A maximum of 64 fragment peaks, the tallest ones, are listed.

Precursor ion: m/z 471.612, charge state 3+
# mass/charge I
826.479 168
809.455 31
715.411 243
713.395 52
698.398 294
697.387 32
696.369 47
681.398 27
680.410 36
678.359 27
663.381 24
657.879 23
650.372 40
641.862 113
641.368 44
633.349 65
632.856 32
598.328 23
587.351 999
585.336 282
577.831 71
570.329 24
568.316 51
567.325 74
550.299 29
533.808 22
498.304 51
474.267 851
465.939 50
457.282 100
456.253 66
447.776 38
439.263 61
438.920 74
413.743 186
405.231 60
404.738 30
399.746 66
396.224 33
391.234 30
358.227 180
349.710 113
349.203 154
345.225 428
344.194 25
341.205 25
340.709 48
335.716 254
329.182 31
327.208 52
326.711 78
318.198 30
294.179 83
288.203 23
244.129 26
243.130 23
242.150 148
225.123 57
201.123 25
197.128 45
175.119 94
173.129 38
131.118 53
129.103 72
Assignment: LQKGASLQIEGLR (99%)
Formula: C61H109N19O19; Calculated mass: 1411.8147 Da; Explained intensity: 71%; Bond coverage: 10 of 12; Neutral mass: 1411.814 Da; Stretches of unproven order: K3-A5
Interpreted peaks: [(175.12, "y1"), (288.20, "y2"), (345.23, "y3"), (474.27, "y4"), (587.35, "y5"), (294.18, "y5++"), (715.41, "y6"), (391.23, "y11+++"), (650.37, "y12++"), (242.15, "b2"), (498.30, "b5"), (585.34, "b6"), (349.71, "b7++"), (826.48, "b8"), (413.74, "b8++"), (456.25, "y4-H2O"), (570.33, "y5-NH3"), (349.20, "y6-H2O++"), (577.83, "y11-NH3++"), (641.37, "y12-H2O++"), (641.86, "y12-NH3++"), (225.12, "b2-NH3"), (567.33, "b6-H2O"), (680.41, "b7-H2O"), (681.40, "b7-NH3"), (340.71, "b7-H2O++"), (809.46, "b8-NH3"), (404.74, "b8-H2O++"), (405.23, "b8-NH3++"), (465.94, "precursor-NH3+++"), (173.13, "SL-CO internal"), (201.12, "SL internal"), (329.18, "SLQ internal"), (344.19, "KGAS internal")]

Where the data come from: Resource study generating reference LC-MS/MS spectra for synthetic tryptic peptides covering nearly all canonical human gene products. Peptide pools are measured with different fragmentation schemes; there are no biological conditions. Sample details: run type: standard. Precursor fragmentation: HCD. Material: synthetic peptides.